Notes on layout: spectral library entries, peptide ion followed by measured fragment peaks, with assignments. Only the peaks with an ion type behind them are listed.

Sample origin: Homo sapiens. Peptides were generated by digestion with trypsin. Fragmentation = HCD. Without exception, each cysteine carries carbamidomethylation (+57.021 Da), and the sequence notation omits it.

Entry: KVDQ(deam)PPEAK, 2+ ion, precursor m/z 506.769
[
<peak mz="129.102" i="80"/> <y1-H2O+>
<peak mz="130.086" i="16"/> <y1-NH3+>
<peak mz="147.113" i="23"/> <y1+>
<peak mz="195.113" i="6"/> <PP internal>
<peak mz="199.108" i="5"/> <Q(deam)P-CO internal>
<peak mz="200.139" i="7"/> <y2-H2O+>
<peak mz="200.176" i="4"/> <a2+>
<peak mz="210.160" i="5"/> <b2-H2O+>
<peak mz="211.144" i="4"/> <b2-NH3+>
<peak mz="218.150" i="31"/> <y2+>
<peak mz="227.103" i="9"/> <Q(deam)P internal>
<peak mz="228.170" i="5"/> <b2+>
<peak mz="245.077" i="3"/> <DQ(deam) internal>
<peak mz="298.140" i="7"/> <PEA internal>
<peak mz="324.155" i="19"/> <Q(deam)PP internal>
<peak mz="326.171" i="3"/> <b3-NH3+>
<peak mz="329.182" i="5"/> <y3-H2O+>
<peak mz="342.130" i="4"/> <DQ(deam)P internal>
<peak mz="343.197" i="5"/> <b3+>
<peak mz="395.192" i="12"/> <PPEA internal>
<peak mz="426.234" i="5"/> <y4-H2O+>
<peak mz="444.245" i="23"/> <y4+>
<peak mz="454.228" i="4"/> <b4-H2O+>
<peak mz="455.217" i="8"/> <b4-NH3+>
<peak mz="472.240" i="6"/> <b4+>
<peak mz="498.256" i="4"/> <precursor-NH3++>
<peak mz="523.286" i="11"/> <y5-H2O+>
<peak mz="541.297" i="100"/> <y5+>
<peak mz="569.292" i="9"/> <b5+>
<peak mz="652.329" i="11"/> <y6-H2O+>
<peak mz="670.339" i="10"/> <y6+>
<peak mz="785.367" i="23"/> <y7+>
<peak mz="795.387" i="7"/> <b7+>
<peak mz="866.425" i="4"/> <b8+>
<peak mz="884.435" i="17"/> <y8+>
]
Posterior probability: 99%

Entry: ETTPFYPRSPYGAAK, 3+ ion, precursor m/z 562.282
[
<peak mz="102.055" i="9"/> <a1+>
<peak mz="120.081" i="18"/> <imm F>
<peak mz="129.102" i="37"/> <y1-H2O+>
<peak mz="130.086" i="30"/> <y1-NH3+>
<peak mz="136.076" i="18"/> <imm Y>
<peak mz="147.113" i="41"/> <y1+>
<peak mz="157.097" i="7"/> <SP-CO internal>
<peak mz="167.082" i="7"/> <SP-H2O internal>
<peak mz="171.113" i="6"/> <TP-CO internal>
<peak mz="185.092" i="17"/> <SP internal>
<peak mz="199.108" i="6"/> <TP internal>
<peak mz="200.139" i="5"/> <y2-H2O+>
<peak mz="201.124" i="8"/> <y2-NH3+>
<peak mz="203.103" i="10"/> <a2+>
<peak mz="213.087" i="18"/> <b2-H2O+>
<peak mz="217.134" i="29"/> <PF-CO internal>
<peak mz="218.151" i="17"/> <y2+>
<peak mz="245.129" i="24"/> <PF internal>
<peak mz="314.134" i="6"/> <b3-H2O+>
<peak mz="408.191" i="8"/> <PFY internal>
<peak mz="451.903" i="51"/> <y12+++>
<peak mz="473.758" i="37"/> <y9++>
<peak mz="555.290" i="43"/> <y10++>
<peak mz="628.824" i="58"/> <y11++>
<peak mz="677.350" i="100"/> <y12++>
<peak mz="727.876" i="16"/> <y13++>
<peak mz="946.508" i="23"/> <y9+>
<peak mz="1109.570" i="10"/> <y10+>
]
Posterior probability: 99%

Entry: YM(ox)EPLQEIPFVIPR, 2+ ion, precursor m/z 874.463
[
<peak mz="136.076" i="22"/> <imm Y>
<peak mz="175.119" i="7"/> <y1+>
<peak mz="183.149" i="8"/> <PL-CO internal>
<peak mz="211.144" i="4"/> <PL internal>
<peak mz="215.139" i="4"/> <EI-CO internal>
<peak mz="242.150" i="3"/> <LQ internal>
<peak mz="243.134" i="3"/> <EI internal>
<peak mz="247.108" i="9"/> <b2-CH4SO+>
<peak mz="272.172" i="39"/> <y2+>
<peak mz="277.086" i="4"/> <M(ox)E internal>
<peak mz="311.106" i="35"/> <b2+>
<peak mz="339.202" i="12"/> <PLQ internal>
<peak mz="376.150" i="8"/> <b3-CH4SO+>
<peak mz="385.256" i="20"/> <y3+>
<peak mz="440.149" i="28"/> <b3+>
<peak mz="468.246" i="11"/> <EPLQ internal>
<peak mz="484.326" i="3"/> <y4+>
<peak mz="537.199" i="3"/> <b4+>
<peak mz="581.329" i="12"/> <PLQEI internal>
<peak mz="654.888" i="11"/> <y11++>
<peak mz="728.445" i="100"/> <y6+>
<peak mz="778.345" i="4"/> <b6+>
<peak mz="841.533" i="23"/> <y7+>
<peak mz="842.461" i="4"/> <precursor-CH4SO++>
<peak mz="842.958" i="4"/> <precursor-CH4SO++ 13C>
<peak mz="970.574" i="27"/> <y8+>
<peak mz="1020.473" i="9"/> <b8+>
<peak mz="1098.634" i="15"/> <y9+>
<peak mz="1211.718" i="3"/> <y10+>
<peak mz="1308.767" i="58"/> <y11+>
<peak mz="1437.809" i="19"/> <y12+>
]
Posterior probability: 99%